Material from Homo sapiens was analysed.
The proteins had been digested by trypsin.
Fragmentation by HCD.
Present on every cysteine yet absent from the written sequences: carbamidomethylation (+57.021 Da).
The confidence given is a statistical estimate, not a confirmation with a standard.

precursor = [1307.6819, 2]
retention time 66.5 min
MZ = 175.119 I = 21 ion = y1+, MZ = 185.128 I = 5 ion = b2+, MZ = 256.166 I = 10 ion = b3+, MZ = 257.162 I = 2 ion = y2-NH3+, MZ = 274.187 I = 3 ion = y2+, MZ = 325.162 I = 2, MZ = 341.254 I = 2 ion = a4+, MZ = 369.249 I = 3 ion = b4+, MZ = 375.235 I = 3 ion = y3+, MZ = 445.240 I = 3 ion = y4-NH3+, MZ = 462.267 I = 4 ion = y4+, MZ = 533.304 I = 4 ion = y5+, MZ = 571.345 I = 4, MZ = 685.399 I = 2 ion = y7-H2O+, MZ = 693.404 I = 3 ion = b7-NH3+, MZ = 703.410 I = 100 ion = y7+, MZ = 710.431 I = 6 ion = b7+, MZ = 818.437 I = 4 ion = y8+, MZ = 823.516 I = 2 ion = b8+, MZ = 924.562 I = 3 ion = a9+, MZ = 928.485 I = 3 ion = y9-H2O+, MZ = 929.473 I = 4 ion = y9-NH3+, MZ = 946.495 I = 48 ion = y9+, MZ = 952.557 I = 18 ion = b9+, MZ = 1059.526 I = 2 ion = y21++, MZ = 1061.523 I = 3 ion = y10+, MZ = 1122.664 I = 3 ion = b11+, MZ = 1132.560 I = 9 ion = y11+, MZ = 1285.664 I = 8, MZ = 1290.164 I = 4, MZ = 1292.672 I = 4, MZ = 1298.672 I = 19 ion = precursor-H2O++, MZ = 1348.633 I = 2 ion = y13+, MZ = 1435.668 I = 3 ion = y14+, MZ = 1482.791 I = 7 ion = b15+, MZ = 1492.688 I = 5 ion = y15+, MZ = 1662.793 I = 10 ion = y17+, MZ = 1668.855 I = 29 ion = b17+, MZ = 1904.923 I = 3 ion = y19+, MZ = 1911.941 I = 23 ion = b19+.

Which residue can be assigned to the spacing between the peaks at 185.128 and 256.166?
Spacing 71.038 -> alanine (A), residue mass 71.037.

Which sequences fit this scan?
LAALQGRLEGLGSSEADQDGLASTVR, 0.99

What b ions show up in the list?
b2, b3, b4, b7, b8, b9, b11, b15, b17 and b19.